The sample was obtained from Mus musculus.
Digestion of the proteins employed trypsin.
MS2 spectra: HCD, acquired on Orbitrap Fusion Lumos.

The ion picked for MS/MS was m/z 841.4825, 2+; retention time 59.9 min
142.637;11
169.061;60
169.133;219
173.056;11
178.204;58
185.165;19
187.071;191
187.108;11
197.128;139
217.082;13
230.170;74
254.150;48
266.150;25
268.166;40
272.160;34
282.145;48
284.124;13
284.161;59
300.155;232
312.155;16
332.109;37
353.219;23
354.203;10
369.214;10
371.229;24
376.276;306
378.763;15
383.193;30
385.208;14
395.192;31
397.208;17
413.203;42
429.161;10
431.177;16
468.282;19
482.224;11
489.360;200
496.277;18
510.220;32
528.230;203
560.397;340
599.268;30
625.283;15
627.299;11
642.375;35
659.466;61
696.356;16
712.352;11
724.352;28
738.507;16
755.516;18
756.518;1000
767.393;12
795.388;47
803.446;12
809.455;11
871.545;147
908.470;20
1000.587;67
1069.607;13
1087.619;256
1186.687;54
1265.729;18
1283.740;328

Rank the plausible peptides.
EGLVPVSEDPVAIK[+229.1629], 99%

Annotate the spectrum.
169.061 is b2-H2O | 169.133 is VP-CO internal | 187.071 is b2 | 187.108 is VS internal | 197.128 is VP internal | 217.082 is SE internal | 230.170 is intact tag | 266.150 is PVS-H2O internal | 268.166 is PVA internal | 272.160 is a3 | 282.145 is b3-H2O | 284.161 is PVS internal | 300.155 is b3 | 312.155 is DPV internal | 332.109 is SED internal | 376.276 is y1 | 383.193 is DPVA internal | 413.203 is PVSE internal | 429.161 is SEDP internal | 431.177 is VSED internal | 468.282 is a5 | 489.360 is y2 | 496.277 is b5 | 528.230 is PVSED internal | 560.397 is y3 | 625.283 is PVSEDP internal | 642.375 is y10++ | 659.466 is y4 | 756.518 is y5 | 871.545 is y6 | 1000.587 is y7 | 1069.607 is y8-H2O | 1087.619 is y8 | 1186.687 is y9 | 1265.729 is y10-H2O | 1283.740 is y10

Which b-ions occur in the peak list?
b2, b3 and b5.

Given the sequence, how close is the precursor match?
The theoretical value, m/z 841.4823, yields a relative error of +0.2 ppm.

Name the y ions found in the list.
y1, y2, y3, y4, y5, y6, y7, y8, y9 and y10.